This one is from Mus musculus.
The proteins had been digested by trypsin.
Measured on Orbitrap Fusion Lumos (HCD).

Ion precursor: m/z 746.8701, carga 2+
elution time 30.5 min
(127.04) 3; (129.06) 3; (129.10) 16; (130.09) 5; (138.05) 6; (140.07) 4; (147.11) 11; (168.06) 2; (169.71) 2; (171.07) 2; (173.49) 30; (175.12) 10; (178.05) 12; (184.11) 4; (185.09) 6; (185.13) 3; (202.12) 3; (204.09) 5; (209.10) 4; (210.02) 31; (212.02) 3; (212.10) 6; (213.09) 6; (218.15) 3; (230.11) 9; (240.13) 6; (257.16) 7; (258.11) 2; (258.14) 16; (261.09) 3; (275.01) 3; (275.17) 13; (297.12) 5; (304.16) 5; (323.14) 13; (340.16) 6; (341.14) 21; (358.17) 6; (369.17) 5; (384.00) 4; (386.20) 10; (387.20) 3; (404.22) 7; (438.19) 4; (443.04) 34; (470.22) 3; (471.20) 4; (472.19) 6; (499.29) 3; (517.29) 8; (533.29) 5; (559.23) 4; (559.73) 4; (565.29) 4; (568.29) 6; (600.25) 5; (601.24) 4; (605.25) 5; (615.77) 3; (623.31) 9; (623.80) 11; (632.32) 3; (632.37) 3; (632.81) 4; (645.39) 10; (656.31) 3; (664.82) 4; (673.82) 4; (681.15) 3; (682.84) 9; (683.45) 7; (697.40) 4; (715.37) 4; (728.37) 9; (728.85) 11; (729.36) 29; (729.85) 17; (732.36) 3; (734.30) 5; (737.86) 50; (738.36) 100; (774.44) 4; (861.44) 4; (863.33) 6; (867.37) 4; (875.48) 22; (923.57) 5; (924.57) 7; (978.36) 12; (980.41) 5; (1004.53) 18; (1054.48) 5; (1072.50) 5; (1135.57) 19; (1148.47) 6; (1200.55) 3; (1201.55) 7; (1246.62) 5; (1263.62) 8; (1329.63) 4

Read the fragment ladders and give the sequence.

The precursor sits at m/z 746.8701 with charge 2+, so the neutral mass is 1491.726 Da.

The y series is read from the C-terminus and starts from water plus a proton (19.018):
y1 147.11: +128.09 = K
y2 275.17: +128.06 = Q
y3 404.22: +129.05 = E
y4 517.29: +113.07 = L/I
y5 645.39: +128.10 = K
y6 774.44: +129.05 = E
y7 875.48: +101.04 = T
y8 1004.53: +129.05 = E
y9 1135.57: +131.04 = M
y10 1263.62: +128.05 = Q
Remainder from the last y ion to MH+: 229.11 = tentatively Q + T, order unknown

Take a proton (1.007) as the start and read the b series from the N-terminus:
b2 230.11: +229.10 = tentatively Q + T, order unknown
b3 358.17: +128.06 = Q

Combined: <229.10>QMETEKLEQK. These steps give only the mass of each gap. L is written for L/I.

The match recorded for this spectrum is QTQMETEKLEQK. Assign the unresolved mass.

QT accounts for the 229.10 gap (calc. 229.106).
The peptide's calculated mass is 1491.724 Da.

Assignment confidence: 0.99
What each peak is: 129.10 y_1-H2O, 130.09 y_1-NH3, 147.11 y_1, 202.12 a_2, 212.10 b_2-H2O, 213.09 b_2-NH3, 230.11 b_2, 257.16 y_2-H2O, 258.11 int EQ, 258.14 y_2-NH3, 261.09 int ME, 275.17 y_2, 340.16 b_3-H2O, 341.14 b_3-NH3, 358.17 b_3, 386.20 y_3-H2O, 404.22 y_3, 471.20 b_4-H2O, 472.19 b_4-NH3, 499.29 y_4-H2O, 517.29 y_4, 568.29 y_9^2, 600.25 b_5-H2O, 601.24 b_5-NH3, 623.31 y_10-H2O^2, 623.80 y_10-NH3^2, 632.32 y_10^2, 632.81 y_10^2 M+1, 645.39 y_5, 664.82 b_11-H2O^2, 673.82 b_11^2, 682.84 y_11^2, 737.86 precursor-H2O^2, 738.36 precursor-NH3^2, 774.44 y_6, 875.48 y_7, 1004.53 y_8, 1072.50 b_9-NH3, 1135.57 y_9, 1200.55 b_10-H2O, 1201.55 b_10-NH3, 1246.62 y_10-NH3, 1263.62 y_10